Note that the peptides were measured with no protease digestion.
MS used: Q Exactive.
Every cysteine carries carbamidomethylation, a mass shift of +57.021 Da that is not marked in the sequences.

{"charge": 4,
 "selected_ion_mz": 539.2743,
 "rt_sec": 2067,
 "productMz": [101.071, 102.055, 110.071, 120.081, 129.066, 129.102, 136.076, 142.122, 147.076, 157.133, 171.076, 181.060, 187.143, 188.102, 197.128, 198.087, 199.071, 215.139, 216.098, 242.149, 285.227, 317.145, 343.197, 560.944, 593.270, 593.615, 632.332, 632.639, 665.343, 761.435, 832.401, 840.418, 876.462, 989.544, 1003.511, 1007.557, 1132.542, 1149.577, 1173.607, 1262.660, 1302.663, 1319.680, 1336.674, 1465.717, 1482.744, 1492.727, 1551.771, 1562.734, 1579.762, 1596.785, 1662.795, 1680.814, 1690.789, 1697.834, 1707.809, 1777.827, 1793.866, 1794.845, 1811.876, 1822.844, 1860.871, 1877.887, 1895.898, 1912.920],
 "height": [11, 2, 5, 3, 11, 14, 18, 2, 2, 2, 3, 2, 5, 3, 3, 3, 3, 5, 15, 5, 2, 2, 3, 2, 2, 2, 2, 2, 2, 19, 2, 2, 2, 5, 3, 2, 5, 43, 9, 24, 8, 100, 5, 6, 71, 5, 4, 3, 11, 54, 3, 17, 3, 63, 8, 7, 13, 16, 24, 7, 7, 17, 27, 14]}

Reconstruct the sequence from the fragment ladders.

Precursor m/z 539.2743, charge 4+, neutral mass 2153.068 Da.

Start at 19.018 (water plus a proton) and follow the y series from the C-terminus:
y1 147.076: +128.058 = Q
y? 761.435: +614.359 = an unread stretch
y? 876.462: +115.027 = D
y? 989.544: +113.082 = L/I
y? 1149.577: +160.033 = C(+57.02)
y? 1262.660: +113.083 = L/I
y? 1319.680: +57.020 = G
y? 1482.744: +163.064 = Y
y? 1596.785: +114.041 = N
y? 1697.834: +101.049 = T
y? 1811.876: +114.042 = N
y? 1912.920: +101.044 = T
Subtract the last y ion from the whole peptide (MH+): 241.16 = possibly L/I + Q

For the b series, read from the N-terminus and start from a proton (1.007):
b? 129.066: +128.059 = possibly Q, or A + G
b? 242.149: +113.083 = L/I
b? 343.197: +101.048 = T

So far the sequence reads [gap 128.059]LTNTNYGLCLD[gap 614.359]Q, with masses in place of the unread parts. Leu and Ile weigh the same, so both are written L.

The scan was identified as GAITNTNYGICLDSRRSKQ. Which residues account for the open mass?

128.059 Da is GA, whose residues add up to 128.059.
614.359 Da is SRRSK, whose residues add up to 614.361.
Peptide mass: 2153.065 Da (calculated).

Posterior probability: 0.99
Ions assigned: 101.071 is a2 | 129.066 is b2 | 136.076 is imm Y | 147.076 is y1 | 187.143 is int. IT-CO | 188.102 is int. TN-CO | 197.128 is int. IT-H2O | 198.087 is int. TN-H2O | 215.139 is int. IT | 216.098 is int. TN | 242.149 is b3 | 317.145 is int. TNT | 343.197 is b4 | 761.435 is y6 | 840.418 is y14-H2O++ | 876.462 is y7 | 989.544 is y8 | 1132.542 is y9-NH3 | 1149.577 is y9 | 1262.660 is y10 | 1302.663 is y11-NH3 | 1319.680 is y11 | 1465.717 is y12-NH3 | 1482.744 is y12 | 1579.762 is y13-NH3 | 1596.785 is y13 | 1680.814 is y14-NH3 | 1697.834 is y14 | 1793.866 is y15-H2O | 1794.845 is y15-NH3 | 1811.876 is y15 | 1895.898 is y16-NH3 | 1912.920 is y16